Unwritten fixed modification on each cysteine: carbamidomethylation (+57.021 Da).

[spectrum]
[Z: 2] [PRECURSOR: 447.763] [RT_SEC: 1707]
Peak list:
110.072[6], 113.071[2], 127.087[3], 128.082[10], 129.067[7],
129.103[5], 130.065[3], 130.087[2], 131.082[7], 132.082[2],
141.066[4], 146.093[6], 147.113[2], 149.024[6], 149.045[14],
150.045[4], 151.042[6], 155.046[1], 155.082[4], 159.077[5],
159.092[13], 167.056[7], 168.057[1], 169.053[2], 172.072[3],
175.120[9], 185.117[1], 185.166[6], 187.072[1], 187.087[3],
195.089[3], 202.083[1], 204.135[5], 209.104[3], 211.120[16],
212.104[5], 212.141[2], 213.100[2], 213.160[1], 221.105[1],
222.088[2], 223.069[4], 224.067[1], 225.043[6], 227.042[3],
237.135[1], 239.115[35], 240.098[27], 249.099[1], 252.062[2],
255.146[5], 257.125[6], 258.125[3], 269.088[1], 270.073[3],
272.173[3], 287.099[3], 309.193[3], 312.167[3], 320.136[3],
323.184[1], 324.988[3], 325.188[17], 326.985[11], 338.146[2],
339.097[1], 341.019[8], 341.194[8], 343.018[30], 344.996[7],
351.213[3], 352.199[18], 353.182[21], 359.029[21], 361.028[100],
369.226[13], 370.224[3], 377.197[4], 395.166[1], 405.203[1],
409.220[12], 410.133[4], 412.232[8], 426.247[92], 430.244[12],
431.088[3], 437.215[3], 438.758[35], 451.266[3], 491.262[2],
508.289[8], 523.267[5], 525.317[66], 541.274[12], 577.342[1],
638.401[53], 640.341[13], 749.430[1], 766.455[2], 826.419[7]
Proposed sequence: QQIVGPPR, confident, 99%
Chemical formula: C39H67N13O11
Protein: NSFL1 cofactor p47 (NSFL1C, Q9UNZ2)
Protein's organism: Homo sapiens
Neutral mass: 893.511 Da
Order not shown by the fragments: none
Fragment annotation: y4 at 426.25 | y5 at 525.32 | y6 at 638.40 | b2-18 at 239.12 | p-18(2+) at 438.76 | b2-17 at 240.10 | b3-17 at 353.18 | b3-18 at 352.20 | y3 at 369.23 | y4-17 at 409.22 | y1 at 175.12 | b5-18 at 508.29 | internal IV-28 at 185.17 | b2 at 257.13 | y2-17 at 255.15 | internal GP at 155.08 | b4-18 at 451.27 | y3-18 at 351.21 | y2 at 272.17 | internal GP-28 at 127.09 | y7 at 766.46 | y7-17 at 749.43 | internal IV at 213.16

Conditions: Sample organism: Homo sapiens. The fragments were produced by HCD.